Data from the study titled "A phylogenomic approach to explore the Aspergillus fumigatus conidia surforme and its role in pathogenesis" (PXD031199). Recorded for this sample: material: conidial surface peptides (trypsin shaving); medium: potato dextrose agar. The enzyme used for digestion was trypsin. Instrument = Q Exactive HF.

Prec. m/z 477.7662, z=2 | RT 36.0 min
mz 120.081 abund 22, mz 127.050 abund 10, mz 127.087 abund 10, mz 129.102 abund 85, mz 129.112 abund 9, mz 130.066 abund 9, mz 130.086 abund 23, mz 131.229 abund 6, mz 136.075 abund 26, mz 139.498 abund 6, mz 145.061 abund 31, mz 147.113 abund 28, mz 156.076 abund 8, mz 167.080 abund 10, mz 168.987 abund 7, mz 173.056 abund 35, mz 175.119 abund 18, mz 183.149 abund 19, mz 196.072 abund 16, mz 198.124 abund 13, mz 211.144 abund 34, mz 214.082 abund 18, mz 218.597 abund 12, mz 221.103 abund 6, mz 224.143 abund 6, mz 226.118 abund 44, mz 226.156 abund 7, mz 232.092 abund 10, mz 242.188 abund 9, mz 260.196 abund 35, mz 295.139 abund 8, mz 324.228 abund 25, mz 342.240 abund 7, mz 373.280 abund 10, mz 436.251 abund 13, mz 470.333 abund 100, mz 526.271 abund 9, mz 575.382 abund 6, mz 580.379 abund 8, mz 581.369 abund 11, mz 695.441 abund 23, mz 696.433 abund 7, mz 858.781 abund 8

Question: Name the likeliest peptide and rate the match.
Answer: DGSPQPLLK
Chance of being right: 99%
Also possible: none close

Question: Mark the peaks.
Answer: y1-H2O 129.102; y1-NH3 130.086; a2 145.061; y1 147.113; b2 173.056; a3 232.092; y2-H2O 242.188; y2 260.196; internal-PLL 324.228; y3 373.280; y4 470.333; y5-NH3 581.369; y6 695.441

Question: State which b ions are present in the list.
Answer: b2.

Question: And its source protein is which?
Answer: Probable beta-glucosidase A (bglA, Q4WJJ3, Aspergillus fumigatus), residues 752 to 760; it is shared, with other genes numbering 7.

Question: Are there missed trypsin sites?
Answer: No, none.

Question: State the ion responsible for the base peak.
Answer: m/z 470.333 is due to y4, that is, the last 4 residues (PLLK), charge 1+.